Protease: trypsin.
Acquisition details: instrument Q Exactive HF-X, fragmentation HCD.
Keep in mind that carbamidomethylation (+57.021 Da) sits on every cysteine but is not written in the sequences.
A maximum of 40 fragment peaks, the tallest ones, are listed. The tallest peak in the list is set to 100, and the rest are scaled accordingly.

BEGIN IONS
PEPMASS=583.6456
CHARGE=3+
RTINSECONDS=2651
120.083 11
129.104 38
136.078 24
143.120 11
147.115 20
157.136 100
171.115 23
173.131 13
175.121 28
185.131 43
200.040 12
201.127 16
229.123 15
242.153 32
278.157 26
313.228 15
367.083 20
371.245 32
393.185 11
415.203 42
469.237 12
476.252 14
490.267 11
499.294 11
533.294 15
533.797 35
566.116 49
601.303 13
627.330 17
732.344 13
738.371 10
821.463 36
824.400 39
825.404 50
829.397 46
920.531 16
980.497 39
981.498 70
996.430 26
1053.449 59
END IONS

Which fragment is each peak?
175.121 → y1
371.245 → y3
601.303 → y5
732.344 → y6
829.397 → y7
415.203 → y7^2
499.294 → b5
821.463 → b9
920.531 → b10
738.371 → b15^2

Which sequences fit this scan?
KADLAPPAGVPMDDPVR - 0.99
Likely interfering peptide: AIGVSNFSVDR (2+, m/z 582.81): b2 185.131, b3 242.153, y4 476.252, y7 824.400, y9 980.497